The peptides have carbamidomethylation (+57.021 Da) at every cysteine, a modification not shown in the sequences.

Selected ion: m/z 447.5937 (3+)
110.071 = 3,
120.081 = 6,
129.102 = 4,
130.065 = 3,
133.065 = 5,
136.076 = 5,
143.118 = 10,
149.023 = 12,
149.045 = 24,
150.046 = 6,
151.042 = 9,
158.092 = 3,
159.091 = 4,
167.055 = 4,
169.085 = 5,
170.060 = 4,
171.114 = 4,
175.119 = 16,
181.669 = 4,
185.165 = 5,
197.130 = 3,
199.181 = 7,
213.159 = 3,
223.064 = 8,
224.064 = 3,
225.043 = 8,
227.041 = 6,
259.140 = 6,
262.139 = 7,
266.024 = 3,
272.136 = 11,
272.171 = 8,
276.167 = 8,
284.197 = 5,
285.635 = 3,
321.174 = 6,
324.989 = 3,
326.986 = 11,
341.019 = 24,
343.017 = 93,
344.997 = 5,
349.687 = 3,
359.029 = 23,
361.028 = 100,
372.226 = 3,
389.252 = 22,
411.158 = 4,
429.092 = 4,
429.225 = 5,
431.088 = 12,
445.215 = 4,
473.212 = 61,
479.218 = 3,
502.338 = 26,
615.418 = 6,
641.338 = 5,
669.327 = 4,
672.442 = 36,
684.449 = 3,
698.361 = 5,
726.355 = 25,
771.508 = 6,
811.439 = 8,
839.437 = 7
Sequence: RN(deam)GSGPVGLILTR (90%)
Mods: deamidation on N2
Theoretical neutral mass: 1339.7572 Da
Precursor mass error: +1.5 ppm
Intensity explained: 37%
Bonds covered: 9 of 12
Taxon: Mycobacterium tuberculosis
Order not shown by the fragments: R1-N2, G3-G5
What each peak is: 158.09 = y1-NH3+, 175.12 = y1+, 259.14 = y2-NH3+, 272.14 = b2+, 276.17 = y2+, 284.20 = internal GLI, 285.64 = b6++, 372.23 = y3-NH3+, 389.25 = y3+, 445.22 = a5+, 473.21 = b5+, 502.34 = y4+, 615.42 = y5+, 641.34 = a7+, 669.33 = b7+, 672.44 = y6+, 698.36 = a8+, 726.36 = b8+, 771.51 = y7+, 811.44 = a9+, 839.44 = b9+

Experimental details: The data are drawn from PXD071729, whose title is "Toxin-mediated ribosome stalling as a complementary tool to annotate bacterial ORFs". This one is from Mycobacterium tuberculosis H37Rv. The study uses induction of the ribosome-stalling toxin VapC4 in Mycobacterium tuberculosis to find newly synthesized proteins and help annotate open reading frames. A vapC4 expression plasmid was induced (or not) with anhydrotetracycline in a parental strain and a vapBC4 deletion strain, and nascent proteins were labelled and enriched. Protease for the digest: trypsin. The peptides were measured on Orbitrap Eclipse.